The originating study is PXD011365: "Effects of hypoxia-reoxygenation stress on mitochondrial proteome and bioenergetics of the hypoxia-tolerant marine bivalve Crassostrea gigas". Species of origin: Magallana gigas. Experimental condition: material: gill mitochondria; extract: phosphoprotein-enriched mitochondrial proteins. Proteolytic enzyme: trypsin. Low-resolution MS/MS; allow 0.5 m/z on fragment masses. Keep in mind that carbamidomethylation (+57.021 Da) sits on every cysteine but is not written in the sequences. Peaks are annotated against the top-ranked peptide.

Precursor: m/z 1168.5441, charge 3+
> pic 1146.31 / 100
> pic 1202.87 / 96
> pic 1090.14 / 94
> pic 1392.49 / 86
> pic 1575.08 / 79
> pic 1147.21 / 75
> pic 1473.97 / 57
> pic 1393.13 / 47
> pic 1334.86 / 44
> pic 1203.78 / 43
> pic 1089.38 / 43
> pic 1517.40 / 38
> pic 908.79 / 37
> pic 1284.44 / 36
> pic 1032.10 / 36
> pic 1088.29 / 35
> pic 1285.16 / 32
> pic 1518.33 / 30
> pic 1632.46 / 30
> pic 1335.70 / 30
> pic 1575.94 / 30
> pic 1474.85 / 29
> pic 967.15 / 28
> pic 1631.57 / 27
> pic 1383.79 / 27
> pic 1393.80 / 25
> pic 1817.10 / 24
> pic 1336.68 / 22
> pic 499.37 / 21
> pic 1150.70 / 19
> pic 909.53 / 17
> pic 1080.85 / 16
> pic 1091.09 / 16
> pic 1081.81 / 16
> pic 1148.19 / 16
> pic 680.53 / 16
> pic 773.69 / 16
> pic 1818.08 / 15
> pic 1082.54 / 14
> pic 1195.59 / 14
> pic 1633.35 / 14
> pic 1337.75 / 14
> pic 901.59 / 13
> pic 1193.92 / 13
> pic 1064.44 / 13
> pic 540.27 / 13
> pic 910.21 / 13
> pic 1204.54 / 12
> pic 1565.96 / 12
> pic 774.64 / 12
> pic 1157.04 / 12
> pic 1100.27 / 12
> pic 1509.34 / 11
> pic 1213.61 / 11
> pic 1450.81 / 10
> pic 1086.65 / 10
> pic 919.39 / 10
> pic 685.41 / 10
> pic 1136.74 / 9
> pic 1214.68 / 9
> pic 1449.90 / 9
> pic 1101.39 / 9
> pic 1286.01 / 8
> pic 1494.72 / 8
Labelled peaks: 499.37 = y5 | 540.27 = b5-H2O | 680.53 = y13^2+ | 773.69 = y14^2+ | 908.79 = y17^2+ | 919.39 = b8-H2O | 1032.10 = y19^2+ | 1082.54 = b9-H2O | 1086.65 = y10 | 1088.29 = y29^3+ | 1089.38 = y20^2+ | 1146.31 = y21^2+ | 1195.59 = b10-H2O | 1202.87 = y22^2+ | 1213.61 = b10 | 1214.68 = b10 isotope | 1284.44 = y23^2+ | 1334.86 = y24^2+ | 1392.49 = y25^2+ | 1473.97 = y26^2+ | 1517.40 = y27^2+ | 1575.08 = y28^2+ | 1631.57 = y29^2+ | 1817.10 = y17 | 1818.08 = y17 isotope
Candidates:
1. EIIDSYDTYLLDMDGTLWGTDHYSSIPGTPK (confidence 0.99)
Modifications: none
Monoisotopic mass: 3502.6126 Da
Intensity explained: 51%
Bond coverage: 16 of 30